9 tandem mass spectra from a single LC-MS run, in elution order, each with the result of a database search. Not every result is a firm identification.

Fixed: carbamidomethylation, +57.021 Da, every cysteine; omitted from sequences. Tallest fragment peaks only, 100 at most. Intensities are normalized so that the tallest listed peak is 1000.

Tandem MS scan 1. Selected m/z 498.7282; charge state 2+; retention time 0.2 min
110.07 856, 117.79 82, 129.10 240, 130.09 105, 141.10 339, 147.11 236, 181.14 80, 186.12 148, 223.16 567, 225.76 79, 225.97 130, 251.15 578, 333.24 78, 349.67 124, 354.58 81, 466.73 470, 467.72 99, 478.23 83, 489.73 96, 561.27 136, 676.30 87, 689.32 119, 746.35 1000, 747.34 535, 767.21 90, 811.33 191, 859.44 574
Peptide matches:
1) KGDECLM[+15.9949]K | speculative, 35%
Ion assignments:
129.10,y1-18
130.09,y1-17
147.11,y1
186.12,b2
466.73,prec-64^2+
489.73,prec-18^2+
811.33,y6

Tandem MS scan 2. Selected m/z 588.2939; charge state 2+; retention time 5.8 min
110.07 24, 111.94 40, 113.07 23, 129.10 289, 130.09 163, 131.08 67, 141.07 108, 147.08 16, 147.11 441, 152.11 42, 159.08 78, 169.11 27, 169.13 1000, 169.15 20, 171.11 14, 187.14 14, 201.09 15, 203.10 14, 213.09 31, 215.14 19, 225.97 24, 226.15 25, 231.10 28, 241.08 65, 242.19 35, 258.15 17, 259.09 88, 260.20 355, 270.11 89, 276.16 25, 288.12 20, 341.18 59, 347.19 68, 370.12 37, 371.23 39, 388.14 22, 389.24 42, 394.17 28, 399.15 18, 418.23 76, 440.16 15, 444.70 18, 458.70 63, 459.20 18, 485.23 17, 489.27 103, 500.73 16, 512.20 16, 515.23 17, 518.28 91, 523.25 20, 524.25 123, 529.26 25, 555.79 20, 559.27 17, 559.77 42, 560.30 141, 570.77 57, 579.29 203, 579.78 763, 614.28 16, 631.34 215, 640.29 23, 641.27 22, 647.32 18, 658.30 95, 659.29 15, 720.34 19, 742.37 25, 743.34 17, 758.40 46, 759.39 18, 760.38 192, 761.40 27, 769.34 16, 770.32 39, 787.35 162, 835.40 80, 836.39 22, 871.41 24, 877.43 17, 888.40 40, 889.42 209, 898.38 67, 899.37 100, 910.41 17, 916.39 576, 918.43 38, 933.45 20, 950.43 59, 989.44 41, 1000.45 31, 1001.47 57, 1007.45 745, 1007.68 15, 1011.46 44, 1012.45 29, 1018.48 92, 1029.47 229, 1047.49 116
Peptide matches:
1) ESPTKDEEIK | fair, 70%
Ion assignments:
129.10,y1-18
130.09,y1-17
147.11,y1
231.10,internal-EE-28
241.08,internal-EE-18
242.19,y2-18
259.09,internal-EE
260.20,y2
371.23,y3-18
389.24,y3
394.17,b7^2+
458.70,b8^2+
515.23,b9^2+
518.28,y4
579.29,prec-18^2+
579.78,prec-17^2+
640.29,b6-18
641.27,b6-17
658.30,b6
761.40,y6
769.34,b7-18
770.32,b7-17
787.35,b7
888.40,a8
898.38,b8-18
899.37,b8-17
916.39,b8
1001.47,a9
1011.46,b9-18
1012.45,b9-17
1029.47,b9

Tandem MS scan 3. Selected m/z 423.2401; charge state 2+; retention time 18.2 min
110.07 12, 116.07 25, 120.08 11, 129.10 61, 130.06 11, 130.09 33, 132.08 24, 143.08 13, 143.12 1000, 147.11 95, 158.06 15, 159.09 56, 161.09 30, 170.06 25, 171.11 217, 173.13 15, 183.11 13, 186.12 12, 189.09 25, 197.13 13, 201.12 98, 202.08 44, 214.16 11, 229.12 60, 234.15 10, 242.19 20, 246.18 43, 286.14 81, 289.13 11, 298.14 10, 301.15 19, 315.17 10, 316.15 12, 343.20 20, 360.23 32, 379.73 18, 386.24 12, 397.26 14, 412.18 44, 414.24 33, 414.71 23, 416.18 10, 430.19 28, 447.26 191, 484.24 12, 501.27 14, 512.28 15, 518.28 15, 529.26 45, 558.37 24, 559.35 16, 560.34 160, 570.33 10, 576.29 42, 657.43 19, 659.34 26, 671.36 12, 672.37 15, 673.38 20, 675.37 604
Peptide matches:
1) GLDISNVK | good, 90%
Ion assignments:
129.10,y1-18
130.09,y1-17
143.12,a2
147.11,y1
171.11,b2
173.13,internal-IS-28
183.11,internal-IS-18
201.12,internal-IS
202.08,internal-SN
229.12,internal-LD
246.18,y2
286.14,b3
298.14,internal-DIS-18
301.15,internal-SNV
315.17,internal-ISN
316.15,internal-DIS
343.20,y3-17
360.23,y3
430.19,internal-DISN
447.26,y4
560.34,y5
675.37,y6

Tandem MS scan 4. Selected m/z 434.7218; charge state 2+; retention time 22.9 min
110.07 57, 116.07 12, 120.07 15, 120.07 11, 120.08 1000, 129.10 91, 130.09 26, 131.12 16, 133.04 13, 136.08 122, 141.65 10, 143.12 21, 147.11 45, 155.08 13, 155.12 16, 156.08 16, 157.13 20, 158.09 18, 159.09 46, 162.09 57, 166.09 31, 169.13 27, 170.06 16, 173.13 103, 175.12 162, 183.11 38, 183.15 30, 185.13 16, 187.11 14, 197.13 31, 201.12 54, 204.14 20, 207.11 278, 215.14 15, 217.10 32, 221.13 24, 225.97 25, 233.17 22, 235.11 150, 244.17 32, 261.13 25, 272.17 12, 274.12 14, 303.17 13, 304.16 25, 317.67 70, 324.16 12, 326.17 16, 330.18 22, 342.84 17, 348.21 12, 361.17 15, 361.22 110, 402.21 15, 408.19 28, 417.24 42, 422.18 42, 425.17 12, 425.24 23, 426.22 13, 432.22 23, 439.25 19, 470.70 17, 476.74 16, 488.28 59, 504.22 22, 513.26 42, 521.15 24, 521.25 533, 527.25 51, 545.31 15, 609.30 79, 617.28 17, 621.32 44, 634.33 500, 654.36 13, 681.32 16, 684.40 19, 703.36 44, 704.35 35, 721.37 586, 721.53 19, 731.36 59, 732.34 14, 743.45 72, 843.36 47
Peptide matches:
1) FSICSVR | good, 85%
Ion assignments:
120.08,imm. F
133.04,imm. C(cam)
158.09,y1-17
173.13,internal-SI-28
175.12,y1
183.11,internal-SI-18
187.11,internal-SV
201.12,internal-SI
207.11,a2
217.10,b2-18
235.11,b2
261.13,y4^2+
274.12,internal-IC
317.67,y5^2+
330.18,b3-18
361.22,y3
504.22,y4-17
521.25,y4
634.33,y5
703.36,y6-18
721.37,y6

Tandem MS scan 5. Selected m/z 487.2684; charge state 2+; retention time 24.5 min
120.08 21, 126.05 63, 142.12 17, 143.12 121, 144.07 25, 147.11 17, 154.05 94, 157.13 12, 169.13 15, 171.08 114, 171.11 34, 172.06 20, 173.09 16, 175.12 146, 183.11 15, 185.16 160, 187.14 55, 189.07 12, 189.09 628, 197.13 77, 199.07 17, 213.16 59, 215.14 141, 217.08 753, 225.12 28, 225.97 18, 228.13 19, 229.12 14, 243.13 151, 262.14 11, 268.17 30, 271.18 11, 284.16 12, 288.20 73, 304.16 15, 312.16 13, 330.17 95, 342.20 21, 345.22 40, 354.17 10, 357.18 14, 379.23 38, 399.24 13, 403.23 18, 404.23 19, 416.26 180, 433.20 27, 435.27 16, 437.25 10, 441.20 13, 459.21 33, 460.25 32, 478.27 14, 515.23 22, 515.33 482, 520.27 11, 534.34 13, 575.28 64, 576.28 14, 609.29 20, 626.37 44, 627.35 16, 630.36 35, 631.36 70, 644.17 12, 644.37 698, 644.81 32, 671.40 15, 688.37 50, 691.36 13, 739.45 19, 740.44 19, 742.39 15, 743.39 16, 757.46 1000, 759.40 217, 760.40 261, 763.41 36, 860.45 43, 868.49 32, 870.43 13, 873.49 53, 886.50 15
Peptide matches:
1) SELEVQLR | firm, 99%
Ion assignments:
175.12,y1
189.09,a2
199.07,b2-18
215.14,internal-EL-28
217.08,b2
225.12,internal-EL-18
228.13,internal-VQ
229.12,internal-EV
243.13,internal-EL
271.18,y2-17
288.20,y2
312.16,b3-18
330.17,b3
342.20,internal-LEV
357.18,internal-EVQ
379.23,y6^2+
399.24,y3-17
416.26,y3
441.20,b4-18
459.21,b4
478.27,prec-18^2+
515.33,y4
627.35,y5-17
644.37,y5
739.45,y6-18
757.46,y6
868.49,y7-18
886.50,y7

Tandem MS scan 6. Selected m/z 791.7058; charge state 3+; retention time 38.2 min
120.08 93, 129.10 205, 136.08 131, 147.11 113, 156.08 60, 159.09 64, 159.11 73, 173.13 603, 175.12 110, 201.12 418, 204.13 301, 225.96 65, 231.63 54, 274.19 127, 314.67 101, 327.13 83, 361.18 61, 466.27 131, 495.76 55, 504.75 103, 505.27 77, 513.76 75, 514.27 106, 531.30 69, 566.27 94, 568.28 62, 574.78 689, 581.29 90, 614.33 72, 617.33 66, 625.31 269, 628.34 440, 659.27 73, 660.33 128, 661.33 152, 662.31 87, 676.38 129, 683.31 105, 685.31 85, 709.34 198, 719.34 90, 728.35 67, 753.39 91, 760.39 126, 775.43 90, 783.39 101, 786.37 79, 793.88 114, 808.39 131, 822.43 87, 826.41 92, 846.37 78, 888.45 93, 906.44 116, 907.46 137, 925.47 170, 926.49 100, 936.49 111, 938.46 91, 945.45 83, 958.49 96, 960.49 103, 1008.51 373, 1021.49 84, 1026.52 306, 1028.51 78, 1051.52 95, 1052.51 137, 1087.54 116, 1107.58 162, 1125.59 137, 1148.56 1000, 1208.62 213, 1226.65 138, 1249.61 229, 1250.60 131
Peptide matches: not identified

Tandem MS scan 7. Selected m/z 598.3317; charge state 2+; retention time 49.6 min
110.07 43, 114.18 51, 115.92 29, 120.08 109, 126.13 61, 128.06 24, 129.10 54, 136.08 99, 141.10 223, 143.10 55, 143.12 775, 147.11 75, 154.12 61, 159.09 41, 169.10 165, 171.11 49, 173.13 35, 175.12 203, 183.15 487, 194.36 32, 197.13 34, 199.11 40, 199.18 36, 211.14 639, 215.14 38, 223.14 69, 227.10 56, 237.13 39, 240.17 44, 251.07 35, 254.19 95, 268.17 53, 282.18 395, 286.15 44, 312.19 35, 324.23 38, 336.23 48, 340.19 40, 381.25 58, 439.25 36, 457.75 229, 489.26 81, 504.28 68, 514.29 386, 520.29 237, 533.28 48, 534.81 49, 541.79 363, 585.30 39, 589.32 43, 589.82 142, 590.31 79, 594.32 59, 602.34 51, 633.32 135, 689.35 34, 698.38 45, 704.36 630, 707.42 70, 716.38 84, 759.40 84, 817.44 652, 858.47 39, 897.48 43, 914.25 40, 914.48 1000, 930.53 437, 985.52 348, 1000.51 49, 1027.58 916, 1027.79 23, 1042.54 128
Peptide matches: no confident match

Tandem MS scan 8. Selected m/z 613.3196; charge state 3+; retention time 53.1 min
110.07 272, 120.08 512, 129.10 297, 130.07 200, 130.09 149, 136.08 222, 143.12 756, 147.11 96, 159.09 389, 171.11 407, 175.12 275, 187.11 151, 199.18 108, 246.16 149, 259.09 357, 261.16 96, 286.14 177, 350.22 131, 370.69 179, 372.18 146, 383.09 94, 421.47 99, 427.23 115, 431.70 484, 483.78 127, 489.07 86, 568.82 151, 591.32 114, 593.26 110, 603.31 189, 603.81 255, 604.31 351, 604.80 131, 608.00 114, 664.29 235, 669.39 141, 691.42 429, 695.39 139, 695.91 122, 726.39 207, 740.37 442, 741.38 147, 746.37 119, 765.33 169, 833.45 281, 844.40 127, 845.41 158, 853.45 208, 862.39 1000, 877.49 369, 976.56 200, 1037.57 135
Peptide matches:
1) VHLVLEWVPTASESDR | firm, 99%
Ion assignments:
110.07,imm. H
159.09,imm. W
175.12,y1
350.22,b3
431.70,y8^2+
593.26,y5
664.29,y6
691.42,b6
765.33,y7
862.39,y8
877.49,b7
976.56,b8

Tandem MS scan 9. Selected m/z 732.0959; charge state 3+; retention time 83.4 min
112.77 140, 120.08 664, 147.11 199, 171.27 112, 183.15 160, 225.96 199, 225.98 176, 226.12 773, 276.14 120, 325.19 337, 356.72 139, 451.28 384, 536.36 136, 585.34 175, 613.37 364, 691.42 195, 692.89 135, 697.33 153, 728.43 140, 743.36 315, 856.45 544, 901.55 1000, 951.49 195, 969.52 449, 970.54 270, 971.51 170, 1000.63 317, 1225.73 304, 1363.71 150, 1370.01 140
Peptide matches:
1) DEKEQLIIPQVPLFNILGK | good, 90%
Ion assignments:
120.08,imm. F
147.11,y1
226.12,internal-PQ
325.19,internal-PQV
451.28,y8^2+
585.34,internal-PLFNI
613.37,y11^2+
691.42,y6
743.36,b6
856.45,b7
901.55,y8
969.52,b8
1000.63,y9
1225.73,y11

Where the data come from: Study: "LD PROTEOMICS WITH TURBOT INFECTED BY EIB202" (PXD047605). The sample originates from Scophthalmus maximus. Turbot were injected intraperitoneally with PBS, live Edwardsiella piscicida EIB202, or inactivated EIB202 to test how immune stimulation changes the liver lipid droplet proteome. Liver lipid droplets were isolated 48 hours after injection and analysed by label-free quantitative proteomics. Sample conditions: material: liver lipid droplets; time: 48 hours post-injection; treatment: PBS injection (control). Digested with trypsin. Precursors were fragmented using HCD; instrument: Q Exactive HF.